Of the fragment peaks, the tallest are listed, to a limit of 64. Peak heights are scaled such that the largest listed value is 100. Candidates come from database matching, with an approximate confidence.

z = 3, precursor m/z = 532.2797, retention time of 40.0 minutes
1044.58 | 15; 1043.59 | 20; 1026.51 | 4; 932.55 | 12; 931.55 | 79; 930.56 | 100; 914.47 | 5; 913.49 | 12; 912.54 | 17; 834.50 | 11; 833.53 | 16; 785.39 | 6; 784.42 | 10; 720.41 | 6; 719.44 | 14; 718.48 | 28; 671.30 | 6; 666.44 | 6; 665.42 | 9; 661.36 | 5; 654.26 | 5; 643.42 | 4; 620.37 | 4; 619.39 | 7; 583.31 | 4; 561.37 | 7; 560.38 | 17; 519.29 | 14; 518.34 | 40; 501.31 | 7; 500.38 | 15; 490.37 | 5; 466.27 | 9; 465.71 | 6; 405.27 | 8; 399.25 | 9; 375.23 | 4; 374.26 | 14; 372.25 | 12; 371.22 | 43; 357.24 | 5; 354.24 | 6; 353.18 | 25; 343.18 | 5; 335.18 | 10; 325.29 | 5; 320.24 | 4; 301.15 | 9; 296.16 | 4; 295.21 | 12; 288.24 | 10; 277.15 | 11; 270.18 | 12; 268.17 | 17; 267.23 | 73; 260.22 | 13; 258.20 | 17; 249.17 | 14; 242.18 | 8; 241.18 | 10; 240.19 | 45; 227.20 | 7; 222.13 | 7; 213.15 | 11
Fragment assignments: y2 (260.22); y3 (374.26); y4 (560.38); y5 (661.36); y6 (718.48); y7 (833.53); y8 (930.56); y8²⁺ (465.71); y9 (1043.59); b2 (295.21); b5 (665.42); b9²⁺ (518.34); y3-NH3 (357.24); y5-H2O (643.42); y8-H2O (912.54); a2 (267.23); y3 13C (375.23); y4 13C (561.37); y6 13C (719.44); y7 13C (834.50); y8-H2O 13C (913.49); y9 13C (1044.58)
Best hit: FFEKLPDGTWNLK
Chance of being right: 99%
PTMs: none; Elemental formula: C77H111N17O20; Precursor mass error: -1.2 ppm; Explained intensity: 46%; Organism: Homo sapiens; Precursor neutral mass: 1593.817 Da; Order not shown by the fragments: E3-K4, L12-K13

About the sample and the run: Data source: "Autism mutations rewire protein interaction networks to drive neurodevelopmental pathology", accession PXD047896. The origin of the sample is Homo sapiens. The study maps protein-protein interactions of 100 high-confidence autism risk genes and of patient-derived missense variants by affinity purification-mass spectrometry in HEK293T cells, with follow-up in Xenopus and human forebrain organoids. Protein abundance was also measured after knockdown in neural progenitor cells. Recorded for this sample: method: Orbitrap Fusion Lumos, label-free. The digestion used trypsin. The data were collected using HCD fragmentation. Fragments were measured at unit resolution, so match them within 0.5 m/z.